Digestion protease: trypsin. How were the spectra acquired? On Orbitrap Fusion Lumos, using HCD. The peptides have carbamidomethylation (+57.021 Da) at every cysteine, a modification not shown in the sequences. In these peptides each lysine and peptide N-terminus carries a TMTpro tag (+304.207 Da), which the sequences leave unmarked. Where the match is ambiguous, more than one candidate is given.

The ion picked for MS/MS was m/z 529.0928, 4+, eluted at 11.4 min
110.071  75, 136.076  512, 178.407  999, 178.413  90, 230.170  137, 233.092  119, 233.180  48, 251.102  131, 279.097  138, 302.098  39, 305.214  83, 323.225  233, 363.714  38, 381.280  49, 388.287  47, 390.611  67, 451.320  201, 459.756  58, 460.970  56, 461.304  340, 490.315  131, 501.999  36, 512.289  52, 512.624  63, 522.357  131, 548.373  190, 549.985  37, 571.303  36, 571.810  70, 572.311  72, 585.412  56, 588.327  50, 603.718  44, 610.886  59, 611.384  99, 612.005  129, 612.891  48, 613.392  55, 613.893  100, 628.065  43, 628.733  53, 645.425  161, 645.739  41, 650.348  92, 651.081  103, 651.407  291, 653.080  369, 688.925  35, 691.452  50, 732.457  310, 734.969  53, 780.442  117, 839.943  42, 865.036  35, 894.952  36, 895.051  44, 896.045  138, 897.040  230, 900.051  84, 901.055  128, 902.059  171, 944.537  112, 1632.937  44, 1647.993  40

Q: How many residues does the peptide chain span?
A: The peptide is 8 residues long.

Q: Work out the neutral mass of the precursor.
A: Neutral mass = 4 × (m/z − 1.00728) = 2112.342 Da.

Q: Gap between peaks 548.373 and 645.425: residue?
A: Spacing 97.052 -> proline (P), residue mass 97.053.

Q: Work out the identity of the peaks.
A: y1+ +K = 451.320, y2+ +P = 548.373, y3+ +P = 645.425, y4+ +S = 732.457, y6+ +PD = 944.537, y7++ +K = 688.925, b2++ +KK = 585.412, b2+++ = 390.611, b4++ +PD = 691.452, b4+++ = 461.304, b5++ +S = 734.969, b5+++ = 490.315, tag ion = 305.214

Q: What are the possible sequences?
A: KKPDSPPK
Estimated confidence: 99%
Close rivals: none close

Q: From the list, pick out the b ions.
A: b2, b4 and b5.